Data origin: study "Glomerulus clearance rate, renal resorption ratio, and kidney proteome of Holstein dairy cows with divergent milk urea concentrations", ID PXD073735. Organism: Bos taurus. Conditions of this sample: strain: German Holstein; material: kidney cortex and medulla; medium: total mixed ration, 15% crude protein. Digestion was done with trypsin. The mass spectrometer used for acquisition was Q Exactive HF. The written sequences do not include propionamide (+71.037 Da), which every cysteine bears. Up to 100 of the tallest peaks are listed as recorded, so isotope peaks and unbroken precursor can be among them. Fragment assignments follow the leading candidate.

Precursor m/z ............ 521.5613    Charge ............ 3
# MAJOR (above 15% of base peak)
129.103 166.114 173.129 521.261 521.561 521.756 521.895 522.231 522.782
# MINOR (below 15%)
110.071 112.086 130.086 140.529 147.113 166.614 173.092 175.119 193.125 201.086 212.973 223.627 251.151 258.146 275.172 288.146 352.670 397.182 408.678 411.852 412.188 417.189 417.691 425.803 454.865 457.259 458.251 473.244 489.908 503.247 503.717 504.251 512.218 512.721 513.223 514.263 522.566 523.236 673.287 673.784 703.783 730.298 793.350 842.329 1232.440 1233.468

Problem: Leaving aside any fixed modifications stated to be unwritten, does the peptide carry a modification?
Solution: No.

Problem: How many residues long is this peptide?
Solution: Length: 12 residues.

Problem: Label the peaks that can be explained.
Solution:
y1: 175.119
y2²⁺: 166.114
y3²⁺: 223.627
y4²⁺: 288.146
y5²⁺: 352.670
y6²⁺: 417.189
y9³⁺: 411.852
y10³⁺: 454.865
b2: 201.086
b6: 730.298
b10: 1232.440
y6-NH3²⁺: 408.678
y10-NH3²⁺: 673.287
b7-NH3: 842.329
a2: 173.092
prec³⁺: 521.561
immonium R-NH3: 112.086
y2²⁺ isotope: 166.614
y9³⁺ isotope: 412.188
y6²⁺ isotope: 417.691
prec³⁺ isotope: 521.895
prec³⁺ 2nd isotope: 522.231
prec³⁺ 3rd isotope: 522.566
y10-NH3²⁺ isotope: 673.784

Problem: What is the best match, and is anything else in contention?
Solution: AEEERDEEEDRR
Posterior probability: 99%